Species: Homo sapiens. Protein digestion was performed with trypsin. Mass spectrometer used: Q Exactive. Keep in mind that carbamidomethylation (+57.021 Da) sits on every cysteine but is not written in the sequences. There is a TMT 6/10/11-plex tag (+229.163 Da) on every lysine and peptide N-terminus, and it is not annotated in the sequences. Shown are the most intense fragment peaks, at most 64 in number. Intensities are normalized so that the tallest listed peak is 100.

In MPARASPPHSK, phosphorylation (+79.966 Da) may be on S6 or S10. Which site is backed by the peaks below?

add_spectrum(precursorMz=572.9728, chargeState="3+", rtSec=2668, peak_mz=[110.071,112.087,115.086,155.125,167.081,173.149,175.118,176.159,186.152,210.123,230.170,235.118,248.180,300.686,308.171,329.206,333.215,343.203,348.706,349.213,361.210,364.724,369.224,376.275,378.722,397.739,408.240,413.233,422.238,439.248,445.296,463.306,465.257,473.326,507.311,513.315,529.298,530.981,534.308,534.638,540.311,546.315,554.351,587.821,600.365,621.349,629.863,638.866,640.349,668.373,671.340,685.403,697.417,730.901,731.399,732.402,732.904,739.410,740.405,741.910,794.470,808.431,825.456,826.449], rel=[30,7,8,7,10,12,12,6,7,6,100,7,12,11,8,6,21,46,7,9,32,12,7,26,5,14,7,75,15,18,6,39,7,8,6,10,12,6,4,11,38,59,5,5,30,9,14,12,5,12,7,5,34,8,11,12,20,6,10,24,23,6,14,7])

S6 bears the modification, and the peptide is MPARAS(ph)PPHSK. A modification at S6 accounts for y2 at 463.306, y3 at 600.365 and y4 at 697.417, whereas one at S10 does not.

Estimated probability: 99%
Peak annotations: H immonium 110.071; R-NH3 immonium 112.087; intact tag 230.170; internal-PH 235.118; y3 2+ 300.686; a1 333.215; b4 2+ 343.203; y4 2+ 349.213; b1 361.210; y1 376.275; b5 2+ 378.722; y5 2+ 397.739; b6-H3PO4 2+ 413.233; y2-H2O 445.296; y2 463.306; b3 529.298; p-H3PO4 3+ 540.311; y3 600.365; y10-H3PO4 2+ 629.863; b4-NH3 668.373; b4 685.403; y4 697.417; b5-NH3 739.410; y5 794.470; b6-H3PO4 825.456